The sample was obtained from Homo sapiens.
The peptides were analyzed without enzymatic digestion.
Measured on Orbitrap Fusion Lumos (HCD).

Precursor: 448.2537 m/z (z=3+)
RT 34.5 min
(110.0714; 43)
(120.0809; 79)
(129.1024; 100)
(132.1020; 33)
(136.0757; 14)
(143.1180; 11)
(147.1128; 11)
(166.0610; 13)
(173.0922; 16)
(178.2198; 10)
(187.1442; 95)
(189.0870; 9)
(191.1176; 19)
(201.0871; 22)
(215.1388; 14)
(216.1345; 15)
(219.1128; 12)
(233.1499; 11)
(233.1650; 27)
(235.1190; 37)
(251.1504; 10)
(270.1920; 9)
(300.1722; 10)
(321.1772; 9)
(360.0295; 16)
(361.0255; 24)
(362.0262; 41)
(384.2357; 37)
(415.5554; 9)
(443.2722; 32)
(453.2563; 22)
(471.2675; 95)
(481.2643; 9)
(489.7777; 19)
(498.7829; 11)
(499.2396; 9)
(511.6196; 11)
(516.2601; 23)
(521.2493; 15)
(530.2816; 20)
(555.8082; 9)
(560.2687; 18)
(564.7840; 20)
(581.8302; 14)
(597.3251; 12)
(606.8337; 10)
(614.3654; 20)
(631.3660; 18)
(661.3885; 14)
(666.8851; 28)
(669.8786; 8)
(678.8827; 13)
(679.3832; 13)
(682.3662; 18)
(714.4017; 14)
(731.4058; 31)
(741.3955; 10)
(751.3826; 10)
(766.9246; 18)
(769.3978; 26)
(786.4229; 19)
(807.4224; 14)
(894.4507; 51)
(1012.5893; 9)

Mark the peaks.
132.1020	y1
233.1499	y2
661.3885	y6
270.1920	b2
384.2357	b3
471.2675	b4
682.3662	b6
769.3978	b7
498.7829	b9++
555.8082	b10++
215.1388	y2-H2O
453.2563	b4-H2O
751.3826	b7-H2O
489.7777	b9-H2O++
597.3251	b11-H2O++
443.2722	a4
741.3955	a7

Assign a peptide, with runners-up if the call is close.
{"RINSPNSKVNTL": "99%"}

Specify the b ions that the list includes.
b2, b3, b4, b6, b7, b9 and b10.

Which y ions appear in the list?
y1, y2 and y6.